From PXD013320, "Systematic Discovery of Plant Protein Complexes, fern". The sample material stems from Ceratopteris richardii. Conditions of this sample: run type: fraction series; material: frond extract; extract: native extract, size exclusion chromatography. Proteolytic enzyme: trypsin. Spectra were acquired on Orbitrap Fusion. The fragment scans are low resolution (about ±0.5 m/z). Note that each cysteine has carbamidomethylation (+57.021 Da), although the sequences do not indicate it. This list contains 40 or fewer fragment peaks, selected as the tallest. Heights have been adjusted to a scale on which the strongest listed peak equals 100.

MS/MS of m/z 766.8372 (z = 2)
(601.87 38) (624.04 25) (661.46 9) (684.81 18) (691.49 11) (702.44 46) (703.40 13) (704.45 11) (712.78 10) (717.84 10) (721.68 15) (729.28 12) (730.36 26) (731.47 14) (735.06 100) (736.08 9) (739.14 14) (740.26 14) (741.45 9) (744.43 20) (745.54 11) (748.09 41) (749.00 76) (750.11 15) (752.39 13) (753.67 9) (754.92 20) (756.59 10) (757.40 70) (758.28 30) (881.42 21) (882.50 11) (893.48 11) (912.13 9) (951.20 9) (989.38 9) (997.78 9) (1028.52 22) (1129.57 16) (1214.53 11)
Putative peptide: GNFDAFEQGYEQK (0.99)
Calculated mass: 1531.6579 Da
Precursor error: +1.2 ppm
Share of listed intensity explained: 19%
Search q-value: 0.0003
Order taken from the database: G1-F3, D4-A5, Q8-Y10, E11-K13
Interpreted peaks: precursor-H2O 2+ at 757.40, y8 at 1028.52, y7 at 881.42, b10 at 1129.57, y6 at 752.39, y10 at 1214.53, y7 M+1 at 882.50